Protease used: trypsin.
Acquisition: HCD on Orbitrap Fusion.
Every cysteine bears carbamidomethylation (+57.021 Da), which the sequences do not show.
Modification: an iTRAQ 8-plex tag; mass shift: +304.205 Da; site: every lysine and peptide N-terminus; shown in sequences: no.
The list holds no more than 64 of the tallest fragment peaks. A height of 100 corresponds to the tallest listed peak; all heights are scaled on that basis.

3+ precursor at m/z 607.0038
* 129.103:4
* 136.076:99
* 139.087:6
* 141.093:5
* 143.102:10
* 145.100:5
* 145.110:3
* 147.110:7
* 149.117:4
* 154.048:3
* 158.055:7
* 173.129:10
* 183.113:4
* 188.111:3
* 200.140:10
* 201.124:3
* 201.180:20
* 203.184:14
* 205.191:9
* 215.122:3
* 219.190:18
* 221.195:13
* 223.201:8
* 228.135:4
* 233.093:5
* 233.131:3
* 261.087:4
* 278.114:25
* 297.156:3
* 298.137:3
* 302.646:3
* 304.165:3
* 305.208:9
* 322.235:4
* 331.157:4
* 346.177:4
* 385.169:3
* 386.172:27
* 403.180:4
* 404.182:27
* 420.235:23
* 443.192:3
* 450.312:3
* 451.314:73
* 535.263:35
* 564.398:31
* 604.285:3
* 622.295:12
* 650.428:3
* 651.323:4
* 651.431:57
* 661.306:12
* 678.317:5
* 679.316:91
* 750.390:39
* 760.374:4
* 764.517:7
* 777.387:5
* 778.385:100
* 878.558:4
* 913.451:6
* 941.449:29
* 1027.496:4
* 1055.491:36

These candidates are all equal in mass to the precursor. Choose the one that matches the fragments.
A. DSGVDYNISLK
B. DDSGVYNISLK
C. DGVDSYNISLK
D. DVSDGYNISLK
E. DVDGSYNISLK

DDSGVYNISLK, choice B. Matched b and y ions by option: 9 for A, 12 for B, 9 for C, 9 for D and 9 for E.

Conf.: 0.99
What each peak is: 778.385 = b5, 136.076 = imm(Y), 679.316 = b4, 451.314 = y1, 651.431 = y3, 750.390 = a5, 1055.491 = b7, 535.263 = b2, 564.398 = y2, 941.449 = b6, 278.114 = int(YN), 420.235 = b1, 622.295 = b3, 661.306 = b4-H2O, 173.129 = int(IS-CO), 200.140 = int(NI-CO), 764.517 = y4, 913.451 = a6, 1027.496 = a7, 760.374 = b5-H2O, 651.323 = a4, 183.113 = int(IS-H2O), 228.135 = int(NI), 878.558 = y5, 604.285 = b3-H2O, 201.124 = int(IS)